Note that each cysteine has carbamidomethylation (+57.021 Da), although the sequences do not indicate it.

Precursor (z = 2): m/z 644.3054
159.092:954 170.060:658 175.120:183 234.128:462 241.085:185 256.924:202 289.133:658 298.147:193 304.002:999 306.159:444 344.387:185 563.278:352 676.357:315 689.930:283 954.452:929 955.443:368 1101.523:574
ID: WFDYLWTEK
Probability correct: 0.99
Modifications: none; Error: -0.7 ppm; Explained intensity: 45%; Bond coverage: 4 of 8; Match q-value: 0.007; Precursor neutral mass: 1286.596 Da
Peak annotations: {"563.278": "y4", "676.357": "y5", "954.452": "y7", "1101.523": "y8", "306.159": "a2", "159.092": "W immonium"}

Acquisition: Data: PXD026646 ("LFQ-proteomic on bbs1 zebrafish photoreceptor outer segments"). The specimen is from Danio rerio. Study of the role of Bbs1/BBSome in zebrafish photoreceptor outer segment protein composition. Outer segments were mechanically isolated and sucrose-gradient enriched from adult (5 month) zygotic bbs1 mutants and wild-type sibling controls (4 pooled samples each) and analysed by label-free quantitative proteomics. Conditions of this sample: material: photoreceptor outer segments (retina); genotype: wild type sibling; time: adult, 5 months; extract: sucrose gradient enriched outer segments. Peptides were produced with trypsin as the protease. Fragmentation by HCD; spectra measured on Q Exactive HF.